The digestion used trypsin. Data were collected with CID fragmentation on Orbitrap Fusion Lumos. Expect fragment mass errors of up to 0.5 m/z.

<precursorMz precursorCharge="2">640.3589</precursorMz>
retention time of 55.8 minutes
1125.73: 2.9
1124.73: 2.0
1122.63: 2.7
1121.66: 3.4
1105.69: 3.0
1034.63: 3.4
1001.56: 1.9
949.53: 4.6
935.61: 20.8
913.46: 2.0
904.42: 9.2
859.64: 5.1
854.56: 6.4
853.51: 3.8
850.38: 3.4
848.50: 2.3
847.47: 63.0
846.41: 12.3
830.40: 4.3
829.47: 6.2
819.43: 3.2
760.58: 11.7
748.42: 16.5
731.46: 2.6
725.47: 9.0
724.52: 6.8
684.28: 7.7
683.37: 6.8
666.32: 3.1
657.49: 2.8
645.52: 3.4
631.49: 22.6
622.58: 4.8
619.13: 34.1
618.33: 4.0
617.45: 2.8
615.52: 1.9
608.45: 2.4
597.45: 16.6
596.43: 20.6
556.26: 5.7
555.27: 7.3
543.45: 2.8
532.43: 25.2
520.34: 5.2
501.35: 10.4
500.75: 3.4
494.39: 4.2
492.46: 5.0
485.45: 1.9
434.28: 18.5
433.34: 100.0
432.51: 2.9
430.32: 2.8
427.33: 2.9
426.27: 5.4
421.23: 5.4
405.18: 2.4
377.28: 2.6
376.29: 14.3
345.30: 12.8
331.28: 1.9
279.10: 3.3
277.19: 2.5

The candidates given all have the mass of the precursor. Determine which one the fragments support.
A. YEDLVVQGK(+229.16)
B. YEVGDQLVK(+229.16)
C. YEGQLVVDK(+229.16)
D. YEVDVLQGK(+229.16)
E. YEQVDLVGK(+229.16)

Answer: E
Per candidate, the matched b and y ions number 5 for A, 3 for B, 4 for C, 5 for D and 13 for E.

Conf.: almost certain
Labelled peaks: 433.34 = y_2, 847.47 = b_7, 532.43 = y_3, 631.49 = prec-H2O^2, 434.28 = y_2+i, 748.42 = b_6, 376.29 = y_1, 760.58 = y_5, 904.42 = b_8, 829.47 = b_7-H2O, 421.23 = b_3, 520.34 = b_4, 859.64 = y_6, 494.39 = y_7^2, 618.33 = b_5-NH3, 645.52 = y_4, 819.43 = a_7, 430.32 = y_6^2, 731.46 = b_6-NH3, 377.28 = y_1+i, 848.50 = b_7+i